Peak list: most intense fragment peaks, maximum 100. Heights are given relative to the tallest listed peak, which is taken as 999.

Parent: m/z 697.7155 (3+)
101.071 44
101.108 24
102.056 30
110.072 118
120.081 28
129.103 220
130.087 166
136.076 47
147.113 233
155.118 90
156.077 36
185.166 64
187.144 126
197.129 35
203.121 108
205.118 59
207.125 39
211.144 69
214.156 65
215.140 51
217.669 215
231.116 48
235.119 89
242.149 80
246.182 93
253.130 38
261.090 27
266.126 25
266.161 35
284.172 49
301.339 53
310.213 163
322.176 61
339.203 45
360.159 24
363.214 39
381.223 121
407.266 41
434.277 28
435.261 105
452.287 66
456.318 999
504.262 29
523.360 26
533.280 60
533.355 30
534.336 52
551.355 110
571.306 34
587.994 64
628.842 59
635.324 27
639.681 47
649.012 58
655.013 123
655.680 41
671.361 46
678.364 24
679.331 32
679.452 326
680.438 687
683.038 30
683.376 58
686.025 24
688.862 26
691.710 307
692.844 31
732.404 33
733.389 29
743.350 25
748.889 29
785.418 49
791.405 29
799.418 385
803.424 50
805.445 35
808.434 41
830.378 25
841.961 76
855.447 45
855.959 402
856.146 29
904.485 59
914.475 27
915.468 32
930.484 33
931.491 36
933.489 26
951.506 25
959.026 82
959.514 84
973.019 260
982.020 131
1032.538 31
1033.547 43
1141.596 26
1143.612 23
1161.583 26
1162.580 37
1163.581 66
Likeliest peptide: TLDQIRTIERNQEIPHK (probable, 90%)
Modifications: none | Formula: C89H151N29O29 | Monoisotopic mass: 2090.1232 Da | Mass error: +0.7 ppm | Bonds covered: 7 of 16 | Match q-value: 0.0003 | Protein match: Serine/threonine-protein phosphatase 6 catalytic subunit (Ppp6c, Q9CQR6) | Position in protein: 172-188 | Protein's organism: Mus musculus | Precursor neutral mass: 2090.125 Da
Ions assigned: y1 147.11, y2 284.17, y3 381.22, y14 3+ 587.99, b2 215.14, b5 571.31, b13 2+ 799.42, b14 2+ 855.96, b15 2+ 904.49, b16 2+ 973.02, y1-H2O 129.10, y1-NH3 130.09, y2-H2O 266.16, y3-H2O 363.21, y15-NH3 2+ 930.48, b2-H2O 197.13, a2 187.14, prec-H2O 3+ 691.71, imm Q 101.07, imm K 101.11, imm E 102.06, imm H 110.07

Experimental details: The sample is from Mus musculus. Sample conditions: strain: C57BL/10J; extract: SDS lysate, MED FASP LysC and trypsin digest. Digest: trypsin. Mass spectrometer: Q Exactive HF. Fragmentation method: HCD.